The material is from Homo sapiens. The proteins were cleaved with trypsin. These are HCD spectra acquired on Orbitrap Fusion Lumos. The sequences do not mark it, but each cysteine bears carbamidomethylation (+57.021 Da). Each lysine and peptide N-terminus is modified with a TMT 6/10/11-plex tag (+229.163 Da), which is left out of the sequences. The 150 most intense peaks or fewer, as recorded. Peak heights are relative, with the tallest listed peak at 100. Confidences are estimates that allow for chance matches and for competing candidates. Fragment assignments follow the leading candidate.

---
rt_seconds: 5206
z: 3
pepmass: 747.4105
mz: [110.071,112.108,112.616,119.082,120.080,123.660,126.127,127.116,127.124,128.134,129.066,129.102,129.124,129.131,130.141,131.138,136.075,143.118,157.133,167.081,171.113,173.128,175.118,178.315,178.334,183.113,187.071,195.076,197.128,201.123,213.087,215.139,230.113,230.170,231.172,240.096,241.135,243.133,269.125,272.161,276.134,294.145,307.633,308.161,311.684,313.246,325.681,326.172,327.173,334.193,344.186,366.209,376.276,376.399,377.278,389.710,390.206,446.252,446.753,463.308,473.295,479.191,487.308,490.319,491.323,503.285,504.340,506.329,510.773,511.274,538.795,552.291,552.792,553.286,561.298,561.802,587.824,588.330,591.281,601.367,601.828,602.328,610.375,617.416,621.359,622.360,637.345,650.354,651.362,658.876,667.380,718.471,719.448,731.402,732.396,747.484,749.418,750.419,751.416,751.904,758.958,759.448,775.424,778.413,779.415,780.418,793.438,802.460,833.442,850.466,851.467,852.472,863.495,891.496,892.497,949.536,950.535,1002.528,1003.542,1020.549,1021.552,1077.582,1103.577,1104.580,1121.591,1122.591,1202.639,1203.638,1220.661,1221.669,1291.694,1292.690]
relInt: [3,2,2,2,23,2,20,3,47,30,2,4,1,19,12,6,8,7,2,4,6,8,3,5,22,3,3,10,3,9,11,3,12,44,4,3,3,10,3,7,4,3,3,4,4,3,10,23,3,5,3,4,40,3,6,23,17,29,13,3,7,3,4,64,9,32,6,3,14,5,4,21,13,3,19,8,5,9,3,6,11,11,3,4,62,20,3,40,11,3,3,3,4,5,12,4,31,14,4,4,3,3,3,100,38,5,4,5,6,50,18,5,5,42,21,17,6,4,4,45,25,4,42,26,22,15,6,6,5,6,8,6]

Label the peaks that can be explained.
376.276 is y1 +K, 490.319 is y2 +N, 621.359 is y3 +M, 749.418 is y4 +Q, 850.466 is y5 +T, 949.536 is y6 +V, 503.285 is b2 +CL, 650.354 is b3 +F, 778.413 is b4 +Q, 891.496 is b5 +L, 1121.591 is b7 +ET, 1220.661 is b8 +V, 1291.694 is b9 +A, 473.295 is y2-NH3, 732.396 is y4-NH3, 833.442 is y5-NH3, 1003.542 is y7-NH3, 1002.528 is b6-H2O, 1103.577 is b7-H2O, 1202.639 is b8-H2O, 1203.638 is b8-NH3, 750.419 is a4, 143.118 is int(VA-CO), 171.113 is int(VA), 173.128 is int(TV-CO), 183.113 is int(TV-H2O), 201.123 is int(TV), 215.139 is int(LE-CO), 230.113 is int(TQ), 243.133 is int(LE), 272.161 is int(TVA), 276.134 is int(FQ), 120.080 is imm. F, 230.170 is whole tag, 126.127 is reporter, 127.124 is reporter, 128.134 is reporter, 129.124 is reporter, 129.131 is reporter, 130.141 is reporter, 131.138 is reporter, 231.172 is whole tag 13C, 377.278 is y1 13C, 491.323 is y2 13C, 622.360 is y3 13C, 651.362 is b3 13C, 751.416 is a4 13C, 779.415 is b4 13C, 780.418 is b4 13C2, 851.467 is y5 13C, 852.472 is y5 13C2, 892.497 is b5 13C, 950.535 is y6 13C, 1104.580 is b7-H2O 13C, 1122.591 is b7 13C, 1221.669 is b8 13C, 1292.690 is b9 13C

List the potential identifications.
CLFQLETVAVTQMNK (secure, 99%)

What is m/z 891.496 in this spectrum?
That peak, m/z 891.496, is b5: the first 5 residues (CLFQL), charge 1+.

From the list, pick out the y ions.
y1, y2, y3, y4, y5 and y6.